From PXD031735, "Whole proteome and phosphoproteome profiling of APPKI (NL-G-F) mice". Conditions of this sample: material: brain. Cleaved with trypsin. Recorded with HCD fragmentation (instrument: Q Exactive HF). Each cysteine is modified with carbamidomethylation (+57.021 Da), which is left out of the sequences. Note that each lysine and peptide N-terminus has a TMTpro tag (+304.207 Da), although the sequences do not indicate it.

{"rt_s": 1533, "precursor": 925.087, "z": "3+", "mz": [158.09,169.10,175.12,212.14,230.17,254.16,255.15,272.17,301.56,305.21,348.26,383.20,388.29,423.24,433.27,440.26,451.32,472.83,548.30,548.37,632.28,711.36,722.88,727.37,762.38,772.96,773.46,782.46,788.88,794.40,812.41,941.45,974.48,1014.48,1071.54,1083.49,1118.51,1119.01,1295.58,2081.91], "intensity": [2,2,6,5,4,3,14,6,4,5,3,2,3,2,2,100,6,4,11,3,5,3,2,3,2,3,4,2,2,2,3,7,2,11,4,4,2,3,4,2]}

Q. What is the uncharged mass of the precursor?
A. 2772.239 Da, found by subtracting 1.00728 from the m/z and multiplying the difference by 3.

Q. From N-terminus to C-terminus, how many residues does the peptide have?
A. 23 amino acid residues.

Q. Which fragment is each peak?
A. 158.09 -> y1-NH3, 169.10 -> internal PA, 175.12 -> y1, 254.16 -> y2-H2O, 255.15 -> y2-NH3, 272.17 -> y2, 305.21 -> cleaved tag, 383.20 -> internal PRE, 423.24 -> y4-NH3, 433.27 -> b2, 440.26 -> y4, 548.30 -> b3, 711.36 -> b4, 727.37 -> y14²⁺, 794.40 -> b5-H2O, 812.41 -> b5, 941.45 -> b6, 974.48 -> y10, 1071.54 -> y11, 1118.51 -> b19-H3PO4²⁺, 1119.01 -> b19-H3PO4²⁺ iso1, 2081.91 -> b17

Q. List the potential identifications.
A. GADYTEPDS[Phospho]PREPPGGAHDPAPR (confidence 99%)

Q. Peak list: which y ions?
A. y1, y2, y4, y10, y11 and y14.